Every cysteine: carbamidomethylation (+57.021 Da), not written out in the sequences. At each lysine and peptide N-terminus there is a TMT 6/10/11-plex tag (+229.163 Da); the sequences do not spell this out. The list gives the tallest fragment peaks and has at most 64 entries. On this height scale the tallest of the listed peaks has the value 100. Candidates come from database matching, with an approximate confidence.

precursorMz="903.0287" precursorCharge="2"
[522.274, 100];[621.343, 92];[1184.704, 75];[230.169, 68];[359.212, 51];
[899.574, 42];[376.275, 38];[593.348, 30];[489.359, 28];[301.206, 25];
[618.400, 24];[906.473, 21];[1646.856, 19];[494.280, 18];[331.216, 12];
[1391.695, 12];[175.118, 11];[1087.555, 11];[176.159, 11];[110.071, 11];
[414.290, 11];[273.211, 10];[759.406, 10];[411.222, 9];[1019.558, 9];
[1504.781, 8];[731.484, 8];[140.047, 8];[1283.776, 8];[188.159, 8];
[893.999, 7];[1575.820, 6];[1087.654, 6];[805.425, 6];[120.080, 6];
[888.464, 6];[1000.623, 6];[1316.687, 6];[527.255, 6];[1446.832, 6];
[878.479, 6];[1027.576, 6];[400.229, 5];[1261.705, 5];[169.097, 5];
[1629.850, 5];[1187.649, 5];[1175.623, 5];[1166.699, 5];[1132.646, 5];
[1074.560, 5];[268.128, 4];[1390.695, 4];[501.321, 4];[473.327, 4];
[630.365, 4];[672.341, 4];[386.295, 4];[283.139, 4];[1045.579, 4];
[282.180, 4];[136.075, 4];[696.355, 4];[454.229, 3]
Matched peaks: y1 +K at 376.28 | y2 +I at 489.36 | y3 +E at 618.40 | y4 +I at 731.48 | y6 +PA at 899.57 | y7 +T at 1000.62 | y8 +S at 1087.65 | y9 +P at 1184.70 | y10 +V at 1283.78 | y11 +Y at 1446.83 | b1 +E at 359.21 | b2 +Y at 522.27 | b3 +V at 621.34 | b5 +PS at 805.43 | b6 +T at 906.47 | b8 +PA at 1074.56 | b9 +I at 1187.65 | b10 +E at 1316.69 | y9-H2O at 1166.70 | b6-H2O at 888.46 | a1 at 331.22 | a2 at 494.28 | a3 at 593.35 | a6 at 878.48 | int. PA at 169.10 | int. PAI at 282.18 | int. PAIE at 411.22 | int. PSTPA at 454.23 | Imm-Y at 136.08 | intact tag at 230.17
What it could be:
  EYVPSTPAIEIK	99%
PTMs: only the fixed ones; Calculated monoisotopic mass: 1804.0388 Da; Bonds covered: 10 of 11

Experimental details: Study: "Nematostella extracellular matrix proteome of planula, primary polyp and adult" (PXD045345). Biological source: Nematostella vectensis. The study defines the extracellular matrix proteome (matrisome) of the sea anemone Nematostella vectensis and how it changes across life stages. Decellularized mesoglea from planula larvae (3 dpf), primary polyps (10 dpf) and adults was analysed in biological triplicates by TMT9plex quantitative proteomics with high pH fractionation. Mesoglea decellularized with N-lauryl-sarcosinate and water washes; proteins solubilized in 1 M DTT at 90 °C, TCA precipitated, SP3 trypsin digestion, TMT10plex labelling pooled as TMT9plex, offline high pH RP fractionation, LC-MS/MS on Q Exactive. Recorded for this sample: material: decellularized mesoglea (extracellular matrix). The proteins had been digested by trypsin. What were the spectra measured on? Q Exactive.